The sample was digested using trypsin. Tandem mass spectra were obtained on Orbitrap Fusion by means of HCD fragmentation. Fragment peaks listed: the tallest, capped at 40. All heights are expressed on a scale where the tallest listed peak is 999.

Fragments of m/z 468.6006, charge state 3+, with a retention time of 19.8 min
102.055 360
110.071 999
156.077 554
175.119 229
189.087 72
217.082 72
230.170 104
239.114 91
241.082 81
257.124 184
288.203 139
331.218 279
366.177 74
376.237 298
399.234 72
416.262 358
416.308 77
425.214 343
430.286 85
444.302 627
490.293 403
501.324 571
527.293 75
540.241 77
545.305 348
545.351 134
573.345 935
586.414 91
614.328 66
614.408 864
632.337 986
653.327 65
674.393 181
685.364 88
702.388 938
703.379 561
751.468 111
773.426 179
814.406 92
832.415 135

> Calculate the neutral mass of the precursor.
1402.780 Da, obtained as 3 × (m/z − 1.00728).

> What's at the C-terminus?
H = histidine.

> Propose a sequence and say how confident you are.
[TMT6plex]-VTAIHIDPATH, probability 98%

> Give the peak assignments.
immonium H: 110.071
y1: 156.077
whole tag: 230.170
y2-H2O: 239.114
y2: 257.124
internal HID: 366.177
b5^2: 376.237
y4: 425.214
b2: 430.286
b7^2: 490.293
b3: 501.324
y5: 540.241
a4: 586.414
b4: 614.408
y6: 653.327
b5: 751.468

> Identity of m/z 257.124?
The peak at m/z 257.124 is the ion y2, which here means the last 2 residues (TH), charge 1+.

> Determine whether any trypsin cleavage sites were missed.
Zero.